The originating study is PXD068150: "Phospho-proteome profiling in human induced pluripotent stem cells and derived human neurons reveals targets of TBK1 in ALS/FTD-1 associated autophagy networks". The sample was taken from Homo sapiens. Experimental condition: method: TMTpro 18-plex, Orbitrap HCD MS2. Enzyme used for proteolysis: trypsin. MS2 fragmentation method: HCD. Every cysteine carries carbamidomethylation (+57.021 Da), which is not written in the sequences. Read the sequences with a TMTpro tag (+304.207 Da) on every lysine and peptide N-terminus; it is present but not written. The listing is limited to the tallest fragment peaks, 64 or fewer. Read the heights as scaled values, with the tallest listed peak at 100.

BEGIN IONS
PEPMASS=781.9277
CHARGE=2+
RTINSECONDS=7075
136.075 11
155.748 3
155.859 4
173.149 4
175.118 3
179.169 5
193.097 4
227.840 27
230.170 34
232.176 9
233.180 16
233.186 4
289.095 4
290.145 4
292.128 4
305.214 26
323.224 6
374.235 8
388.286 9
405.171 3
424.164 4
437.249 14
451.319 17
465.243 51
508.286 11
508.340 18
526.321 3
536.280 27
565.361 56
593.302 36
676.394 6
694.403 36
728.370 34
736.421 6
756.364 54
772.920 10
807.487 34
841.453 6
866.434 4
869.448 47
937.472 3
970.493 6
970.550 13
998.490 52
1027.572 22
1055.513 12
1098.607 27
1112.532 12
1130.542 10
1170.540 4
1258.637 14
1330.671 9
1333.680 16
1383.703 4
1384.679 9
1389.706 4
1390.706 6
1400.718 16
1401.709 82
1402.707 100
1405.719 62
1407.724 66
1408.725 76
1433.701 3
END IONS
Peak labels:
ion	m/z
y1 +K	451.319
y2 +G	508.340
y3 +G	565.361
y4 +E	694.403
y5 +L	807.487
y6 +Y	970.550
y7 +G	1027.572
y8 +A	1098.607
b1 +C	465.243
b2 +A	536.280
b3 +G	593.302
b4 +Y	756.364
b5 +L	869.448
b6 +E	998.490
b7 +G	1055.513
b8 +G	1112.532
y4-18	676.394
a1	437.249
a2	508.286
a4	728.370
a5	841.453
a6	970.493
p-18(2+)	772.920
internal AGY	292.128
immonium Y	136.075
intact tag	305.214
Rank 1: CAGYLEGGK [near certain]
Modifications: only the fixed ones
Elemental formula: C56[13C]14H113N13[15N]4O20S
Calculated mass: 1561.8420 Da
Precursor error: -0.7 ppm
Cleavages seen: 8 of 8
Neutral mass: 1561.841 Da
Cleavage: one end was not made by the enzyme
Residues the ladder does not order: none